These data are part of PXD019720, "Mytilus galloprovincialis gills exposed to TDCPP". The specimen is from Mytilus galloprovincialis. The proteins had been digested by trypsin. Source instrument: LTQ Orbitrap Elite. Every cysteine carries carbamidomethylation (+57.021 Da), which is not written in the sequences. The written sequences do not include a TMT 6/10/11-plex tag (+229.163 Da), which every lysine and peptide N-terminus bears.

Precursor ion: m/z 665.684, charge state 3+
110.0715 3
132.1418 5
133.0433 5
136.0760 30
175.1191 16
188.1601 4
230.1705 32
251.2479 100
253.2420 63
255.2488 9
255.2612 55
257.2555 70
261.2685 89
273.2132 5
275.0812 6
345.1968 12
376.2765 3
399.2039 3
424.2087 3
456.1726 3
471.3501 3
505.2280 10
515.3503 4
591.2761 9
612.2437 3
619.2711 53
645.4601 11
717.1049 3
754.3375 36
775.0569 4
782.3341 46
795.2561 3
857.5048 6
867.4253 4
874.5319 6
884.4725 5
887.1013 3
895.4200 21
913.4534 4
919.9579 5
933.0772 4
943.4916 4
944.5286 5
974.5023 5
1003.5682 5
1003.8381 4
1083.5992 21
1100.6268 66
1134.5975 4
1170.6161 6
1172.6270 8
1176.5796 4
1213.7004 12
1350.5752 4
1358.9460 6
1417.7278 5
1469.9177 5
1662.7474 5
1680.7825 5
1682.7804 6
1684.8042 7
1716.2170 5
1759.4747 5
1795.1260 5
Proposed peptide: DCNYLPENDLKR
Chance of being right: 99%
Lower-ranked matches: none found
PTMs: only the fixed ones | Monoisotopic mass: 1994.0297 Da | Explained intensity: 43% | Cleavages seen: 9 of 11 | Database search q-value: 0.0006 | Protein's organism: Mytilus galloprovincialis | Order taken from the database: N8-D9, L10-K11
Assigned peaks:
133.0433 imm. C(cam)
136.0760 imm. Y
175.1191 y1
230.1705 intact tag
345.1968 b1
456.1726 internal-PEND
505.2280 b2
515.3503 y2-NH3
591.2761 a3
619.2711 b3
645.4601 y3
754.3375 a4
782.3341 b4
857.5048 y5-NH3
867.4253 a5
874.5319 y5
895.4200 b5
1003.5682 y6
1083.5992 y7-NH3
1100.6268 y7
1213.7004 y8
1350.5752 b9